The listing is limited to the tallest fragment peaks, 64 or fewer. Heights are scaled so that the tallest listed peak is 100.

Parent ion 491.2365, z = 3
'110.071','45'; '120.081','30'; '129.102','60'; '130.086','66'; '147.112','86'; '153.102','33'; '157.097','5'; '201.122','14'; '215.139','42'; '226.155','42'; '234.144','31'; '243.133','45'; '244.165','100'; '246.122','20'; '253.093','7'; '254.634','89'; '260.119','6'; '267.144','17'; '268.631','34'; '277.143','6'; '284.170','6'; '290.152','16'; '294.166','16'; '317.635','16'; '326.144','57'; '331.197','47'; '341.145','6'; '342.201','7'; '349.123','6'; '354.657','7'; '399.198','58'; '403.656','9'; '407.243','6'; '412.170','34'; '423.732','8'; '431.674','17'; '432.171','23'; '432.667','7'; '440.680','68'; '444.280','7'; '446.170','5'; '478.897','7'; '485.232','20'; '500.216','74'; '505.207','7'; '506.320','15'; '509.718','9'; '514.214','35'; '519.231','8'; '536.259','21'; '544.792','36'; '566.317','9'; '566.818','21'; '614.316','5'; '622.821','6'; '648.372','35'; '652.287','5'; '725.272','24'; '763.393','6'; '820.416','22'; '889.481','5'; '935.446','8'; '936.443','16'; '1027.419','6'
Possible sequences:
#1 (ac)-KNDHDGDGFISPK: 0.90
Formula: C63H94N18O23
Calculated monoisotopic mass: 1470.6739 Da
Share of listed intensity explained: 41%
Cleavages seen: 8 of 12
Source protein: Peptidyl-prolyl cis-trans isomerase FKBP7 (FKBP7, Q9Y680)
Residues: 200-212
Species: Homo sapiens
Precursor neutral mass: 1470.688 Da
Matched peaks:
'110.071','45' imm(H); '120.081','30' imm(F); '129.102','60' y1-H2O; '130.086','66' y1-NH3; '147.112','86' y1; '153.102','33' ?; '157.097','5' y3-H2O++; '201.122','14' ?; '215.139','42' ?; '226.155','42' y2-H2O; '234.144','31' ?; '243.133','45' ?; '244.165','100' y2; '246.122','20' ?; '253.093','7' ?; '254.634','89' ?; '260.119','6' b4-H2O++; '267.144','17' b2-H2O; '268.631','34' ?; '277.143','6' ?; '284.170','6' ?; '290.152','16' ?; '294.166','16' ?; '317.635','16' b5-H2O++; '326.144','57' ?; '331.197','47' y3; '341.145','6' ?; '342.201','7' ?; '349.123','6' ?; '354.657','7' ?; '399.198','58' ?; '403.656','9' b7-H2O++; '407.243','6' ?; '412.170','34' ?; '423.732','8' ?; '431.674','17' ?; '432.171','23' b8-H2O++; '432.667','7' ?; '440.680','68' ?; '444.280','7' y4; '446.170','5' ?; '478.897','7' ?; '485.232','20' parent-H2O+++; '500.216','74' ?; '505.207','7' ?; '506.320','15' ?; '509.718','9' ?; '514.214','35' ?; '519.231','8' b4-H2O; '536.259','21' ?; '544.792','36' ?; '566.317','9' ?; '566.818','21' ?; '614.316','5' ?; '622.821','6' ?; '648.372','35' y6; '652.287','5' ?; '725.272','24' ?; '763.393','6' y7; '820.416','22' y8; '889.481','5' ?; '935.446','8' y9; '936.443','16' ?; '1027.419','6' ?

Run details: Sample source (organism): Homo sapiens. Enzyme: trypsin. Fragmentation method: HCD.